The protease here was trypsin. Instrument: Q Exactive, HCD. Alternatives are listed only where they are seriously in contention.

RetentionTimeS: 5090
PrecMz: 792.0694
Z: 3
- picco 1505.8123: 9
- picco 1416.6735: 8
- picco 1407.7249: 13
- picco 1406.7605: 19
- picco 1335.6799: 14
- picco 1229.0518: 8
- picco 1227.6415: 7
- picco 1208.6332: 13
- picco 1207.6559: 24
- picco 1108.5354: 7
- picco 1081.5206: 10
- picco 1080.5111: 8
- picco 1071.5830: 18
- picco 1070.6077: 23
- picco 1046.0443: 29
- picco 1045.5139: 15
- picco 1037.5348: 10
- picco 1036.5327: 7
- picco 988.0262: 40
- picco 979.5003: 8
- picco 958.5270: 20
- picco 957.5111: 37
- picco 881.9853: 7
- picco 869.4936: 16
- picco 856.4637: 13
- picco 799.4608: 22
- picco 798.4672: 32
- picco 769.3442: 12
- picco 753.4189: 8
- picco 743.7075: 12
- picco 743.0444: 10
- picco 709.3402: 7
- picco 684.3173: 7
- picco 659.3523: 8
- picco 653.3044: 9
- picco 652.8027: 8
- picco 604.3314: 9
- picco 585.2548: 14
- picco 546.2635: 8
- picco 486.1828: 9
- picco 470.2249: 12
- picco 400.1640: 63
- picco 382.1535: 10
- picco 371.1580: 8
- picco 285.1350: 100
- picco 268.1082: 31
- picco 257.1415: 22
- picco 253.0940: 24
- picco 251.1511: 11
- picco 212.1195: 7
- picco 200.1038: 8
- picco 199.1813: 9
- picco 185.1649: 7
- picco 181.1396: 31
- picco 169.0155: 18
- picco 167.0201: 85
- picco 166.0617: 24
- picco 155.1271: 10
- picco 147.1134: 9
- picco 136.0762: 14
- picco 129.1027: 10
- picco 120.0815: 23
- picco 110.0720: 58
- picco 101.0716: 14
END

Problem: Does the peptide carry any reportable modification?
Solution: Yes. Present: a heavy SILAC label on R21.

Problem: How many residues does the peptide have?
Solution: The peptide has 21 residues.

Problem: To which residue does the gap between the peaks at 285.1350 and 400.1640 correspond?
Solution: The match is aspartate (D): gap 115.0290, residue mass 115.0269.

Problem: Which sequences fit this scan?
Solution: FHDPDSAVVAQHLTNTVFVDR(+6.02) (prob. 0.99)

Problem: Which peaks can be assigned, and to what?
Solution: 181.1396 [y1] | 856.4637 [y7] | 957.5111 [y8] | 1070.6077 [y9] | 1207.6559 [y10] | 604.3314 [y10²⁺] | 1406.7605 [y12] | 1505.8123 [y13] | 753.4189 [y13²⁺] | 881.9853 [y16²⁺] | 988.0262 [y18²⁺] | 743.0444 [y20³⁺] | 285.1350 [b2] | 400.1640 [b3] | 652.8027 [b12²⁺] | 709.3402 [b13²⁺] | 659.3523 [y11-H2O²⁺] | 979.5003 [y18-NH3²⁺] | 1036.5327 [y19-H2O²⁺] | 382.1535 [b3-H2O] | 257.1415 [a2] | 200.1038 [internal AQ] | 251.1511 [internal HL] | 253.0940 [internal HD] | 371.1580 [internal PDSA] | 470.2249 [internal PDSAV] | 101.0716 [immonium Q] | 110.0720 [immonium H] | 120.0815 [immonium F] | 653.3044 [b12²⁺ 13C]